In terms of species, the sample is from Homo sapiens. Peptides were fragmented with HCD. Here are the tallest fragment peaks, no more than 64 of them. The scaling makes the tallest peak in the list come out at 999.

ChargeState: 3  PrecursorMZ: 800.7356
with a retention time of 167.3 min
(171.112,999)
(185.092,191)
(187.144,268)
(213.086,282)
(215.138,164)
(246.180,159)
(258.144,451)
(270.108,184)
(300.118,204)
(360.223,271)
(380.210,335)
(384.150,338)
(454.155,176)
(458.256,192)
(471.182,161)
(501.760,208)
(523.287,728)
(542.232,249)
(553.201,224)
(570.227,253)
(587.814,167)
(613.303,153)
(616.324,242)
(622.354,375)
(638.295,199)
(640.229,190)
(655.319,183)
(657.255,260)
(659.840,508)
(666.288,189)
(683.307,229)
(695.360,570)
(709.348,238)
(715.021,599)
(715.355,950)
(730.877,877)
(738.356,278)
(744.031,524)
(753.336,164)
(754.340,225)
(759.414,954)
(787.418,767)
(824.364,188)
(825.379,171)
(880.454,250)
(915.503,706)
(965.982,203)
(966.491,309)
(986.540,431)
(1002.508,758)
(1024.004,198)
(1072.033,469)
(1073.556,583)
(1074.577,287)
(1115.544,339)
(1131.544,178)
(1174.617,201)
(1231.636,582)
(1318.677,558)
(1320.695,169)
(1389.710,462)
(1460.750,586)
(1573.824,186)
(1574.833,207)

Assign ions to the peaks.
y_2 at 246.180 | y_3 at 360.223 | y_4 at 523.287 | y_5 at 622.354 | y_6 at 759.414 | y_6^2 at 380.210 | y_8 at 915.503 | y_8^2 at 458.256 | y_9 at 986.540 | y_11 at 1174.617 | y_11^2 at 587.814 | y_12 at 1231.636 | y_12^2 at 616.324 | y_13 at 1318.677 | y_13^2 at 659.840 | y_14 at 1389.710 | y_14^2 at 695.360 | y_15 at 1460.750 | y_15^2 at 730.877 | y_16 at 1573.824 | y_16^2 at 787.418 | y_17^2 at 880.454 | y_19^2 at 965.982 | y_21^2 at 1072.033 | y_21^3 at 715.021 | y_22^2 at 1115.544 | y_22^3 at 744.031 | b_2 at 171.112 | b_3 at 258.144 | internal SP at 185.092 | internal PD at 213.086 | internal PDG at 270.108 | internal SPD at 300.118 | internal PDGN at 384.150 | internal PDGNW at 570.227 | y_21^3+i at 715.355 | y_19^2+i at 966.491 | y_16+i at 1574.833

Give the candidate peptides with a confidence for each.
AVSPDGNWLAASGTSAGVHVYNVK (prob. 99%)